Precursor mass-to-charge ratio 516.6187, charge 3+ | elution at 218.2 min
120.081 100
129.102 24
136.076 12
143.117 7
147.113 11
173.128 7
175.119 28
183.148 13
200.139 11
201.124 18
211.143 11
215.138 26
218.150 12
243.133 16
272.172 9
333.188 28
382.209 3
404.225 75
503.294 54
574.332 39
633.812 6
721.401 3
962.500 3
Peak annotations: 175.119 [y1 +R] | 333.188 [y3 +AS] | 404.225 [y4 +A] | 503.294 [y5 +V] | 574.332 [y6 +A] | 721.401 [y7 +F] | 201.124 [b2 +VT] | 173.128 [a2] | 215.138 [internal TL] | 120.081 [immonium F]
Likeliest peptide: VTLLDVDAFAVAASR
Probability correct: 99%
Alternative assignments: n/a
PTMs: none
Theoretical neutral mass: 1546.8355 Da
Mass error: -0.8 ppm
Intensity explained: 73%
Protein match: Ribosomal RNA small subunit methyltransferase C (rsmC, Q88PT7)
Residues: 218-232
Neutral mass: 1546.834 Da
Order not fixed by the main ion series: V1-T2, L3-A8, A13-S14

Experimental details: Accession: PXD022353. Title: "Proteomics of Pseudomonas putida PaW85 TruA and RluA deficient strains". Sampled organism(s): Pseudomonas putida KT2440. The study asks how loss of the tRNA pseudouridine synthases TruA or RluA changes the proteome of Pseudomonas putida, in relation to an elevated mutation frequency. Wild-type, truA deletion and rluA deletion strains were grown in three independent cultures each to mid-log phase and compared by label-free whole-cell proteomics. The sample: strain: PaW85 (KT2440 isogenic); material: whole cells; genotype: wild type; medium: M9 glucose + casamino acids; time: mid-log phase. The protease used was trypsin. Acquired on LTQ Orbitrap XL.